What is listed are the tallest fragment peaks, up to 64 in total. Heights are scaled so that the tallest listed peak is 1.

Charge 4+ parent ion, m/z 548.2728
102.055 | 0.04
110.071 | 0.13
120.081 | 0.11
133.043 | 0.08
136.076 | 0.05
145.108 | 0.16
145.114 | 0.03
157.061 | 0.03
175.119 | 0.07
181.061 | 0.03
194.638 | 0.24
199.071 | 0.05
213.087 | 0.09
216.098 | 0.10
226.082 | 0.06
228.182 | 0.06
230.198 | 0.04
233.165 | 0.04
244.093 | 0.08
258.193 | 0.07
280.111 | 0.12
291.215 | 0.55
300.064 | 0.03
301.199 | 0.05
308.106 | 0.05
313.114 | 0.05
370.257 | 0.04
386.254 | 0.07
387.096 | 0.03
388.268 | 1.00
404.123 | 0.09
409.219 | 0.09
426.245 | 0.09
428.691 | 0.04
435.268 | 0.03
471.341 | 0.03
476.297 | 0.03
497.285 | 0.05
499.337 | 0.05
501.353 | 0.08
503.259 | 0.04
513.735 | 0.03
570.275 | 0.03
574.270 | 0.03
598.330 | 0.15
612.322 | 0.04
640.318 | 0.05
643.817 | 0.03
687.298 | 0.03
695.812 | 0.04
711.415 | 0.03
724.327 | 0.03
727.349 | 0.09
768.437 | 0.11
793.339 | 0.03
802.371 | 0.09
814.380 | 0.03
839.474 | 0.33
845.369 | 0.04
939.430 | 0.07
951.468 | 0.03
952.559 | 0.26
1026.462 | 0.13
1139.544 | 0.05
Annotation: {"y1": 291.215, "y2": 388.268, "y2 2+": 194.638, "y3": 501.353, "b2": 244.093, "b3": 404.123, "b10 2+": 695.812, "b13 2+": 845.369, "y2-H2O": 370.257, "b2-H2O": 226.082, "b3-NH3": 387.096, "b10-NH3 2+": 687.298, "a2": 216.098, "int PD": 213.087, "int C[+57.0215]F-CO": 280.111, "int C[+57.0215]F": 308.106, "int K[+144.1021]DD": 503.259, "int SHK[+144.1021]D": 612.322, "int HK[+144.1021]DD": 640.318, "imm E": 102.055, "imm H": 110.071, "imm F": 120.081, "imm C(cam)": 133.043, "cleaved tag": 145.108}
Best hit: NEC[+57.0215]FLSHK[+144.1021]DDSPDLPK[+144.1021]
Conf.: 85%
PTMs: carbamidomethylation on C3, an iTRAQ 4-plex tag on K8 and an iTRAQ 4-plex tag on K16; Formula: C89[13C]6H148N24[15N]2O31S; Precursor mass error: -2.1 ppm; Bond coverage: 6 of 15; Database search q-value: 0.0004; Source protein: Albumin (ALB, P02769); Species: Bos taurus; Precursor neutral mass: 2189.062 Da

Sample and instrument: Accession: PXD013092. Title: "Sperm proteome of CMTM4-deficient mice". Derived from Mus musculus. The sample: material: sperm; itraq mix: Cmtm4 knockout and wild type. Enzyme used for proteolysis: trypsin. MS instrument: Q Exactive.